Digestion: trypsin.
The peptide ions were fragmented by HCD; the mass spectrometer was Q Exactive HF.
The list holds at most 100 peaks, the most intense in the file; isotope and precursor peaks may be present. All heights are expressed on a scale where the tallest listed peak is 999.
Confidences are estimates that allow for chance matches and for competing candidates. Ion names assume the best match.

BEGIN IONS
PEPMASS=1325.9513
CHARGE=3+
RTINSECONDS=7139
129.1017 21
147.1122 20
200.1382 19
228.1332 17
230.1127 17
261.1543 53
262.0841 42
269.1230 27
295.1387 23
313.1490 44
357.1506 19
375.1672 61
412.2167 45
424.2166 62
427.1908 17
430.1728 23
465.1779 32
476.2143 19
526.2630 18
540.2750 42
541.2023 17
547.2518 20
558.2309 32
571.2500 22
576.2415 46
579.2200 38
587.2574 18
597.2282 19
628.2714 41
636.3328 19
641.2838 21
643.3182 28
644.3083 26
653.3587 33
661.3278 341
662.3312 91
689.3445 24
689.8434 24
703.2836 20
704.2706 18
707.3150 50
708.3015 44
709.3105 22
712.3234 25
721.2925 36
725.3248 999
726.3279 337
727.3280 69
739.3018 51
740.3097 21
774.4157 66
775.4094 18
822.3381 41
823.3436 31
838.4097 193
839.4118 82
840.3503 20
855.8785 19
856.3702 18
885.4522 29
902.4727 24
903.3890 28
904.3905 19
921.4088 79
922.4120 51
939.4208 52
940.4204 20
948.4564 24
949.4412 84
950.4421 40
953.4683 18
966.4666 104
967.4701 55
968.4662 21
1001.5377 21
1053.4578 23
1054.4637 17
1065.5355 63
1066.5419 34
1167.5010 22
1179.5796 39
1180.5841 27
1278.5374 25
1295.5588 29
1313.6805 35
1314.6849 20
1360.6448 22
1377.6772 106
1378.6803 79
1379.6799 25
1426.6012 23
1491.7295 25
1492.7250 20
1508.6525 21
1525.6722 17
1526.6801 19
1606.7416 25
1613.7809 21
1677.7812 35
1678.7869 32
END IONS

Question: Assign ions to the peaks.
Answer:
mz,ion
129.10,y1-H2O
147.11,y1
200.14,NI-CO internal
228.13,NI internal
230.11,TQ internal
261.15,y2
262.08,M[+15.9949]N internal
295.14,NPT-H2O internal
313.15,NPT internal
357.15,NNQ internal
375.17,LM[+15.9949]N internal
412.22,PTNV internal
424.22,y3
427.19,NPTN internal
430.17,b5-H2O
465.18,PGM[+15.9949]Y internal
476.21,TLM[+15.9949]N internal
540.28,PTNVQ internal
558.23,b6-H2O
571.25,y4
576.24,b6
579.22,PGM[+15.9949]YN internal
628.27,y5
653.36,PTNVQL internal
661.33,y6-CH4SO
662.33,y6-CH4SO isotope
689.34,y12^2
689.84,y12^2 isotope
708.30,y6-NH3
709.31,y6-NH3 isotope
721.29,b7-H2O
725.32,y6
726.33,y6 isotope
727.33,y6 2nd isotope
739.30,b7
740.31,b7 isotope
774.42,y7-CH4SO
822.34,b8-H2O
823.34,b8-H2O isotope
838.41,y7
839.41,y7 isotope
840.35,b8
902.47,y8-CH4SO
921.41,b9-H2O
922.41,b9-H2O isotope
939.42,b9
940.42,b9 isotope
949.44,y8-NH3
950.44,y8-NH3 isotope
966.47,y8
967.47,y8 isotope
968.47,y8 2nd isotope
1001.54,y9-CH4SO
1053.46,b10
1054.46,b10 isotope
1065.54,y9
1066.54,y9 isotope
1167.50,b11
1179.58,y10
1180.58,y10 isotope
1278.54,b12-NH3
1295.56,b12
1313.68,y12-CH4SO
1314.68,y12-CH4SO isotope
1360.64,y12-NH3
1377.68,y12
1378.68,y12 isotope
1379.68,y12 2nd isotope
1426.60,b13
1491.73,y13
1492.73,y13 isotope
1508.65,b14-NH3
1525.67,b14
1526.68,b14 isotope
1606.74,y14
1613.78,y15-CH4SO
1677.78,y15
1678.79,y15 isotope

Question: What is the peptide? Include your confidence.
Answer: {"MGGTTQYTVNNQMVNATLM[+15.9949]NIADNPTNVQLPGM[+15.9949]YNK": "99%"}

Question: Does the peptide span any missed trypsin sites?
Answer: Zero.

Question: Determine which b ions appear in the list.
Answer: b6, b7, b8, b9, b10, b11, b12, b13 and b14.

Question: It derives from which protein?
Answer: Ribulose bisphosphate carboxylase/oxygenase activase, chloroplastic (RCA, P10896, Arabidopsis thaliana), residues 237 to 272; the same sequence is also encoded elsewhere (other genes: 1).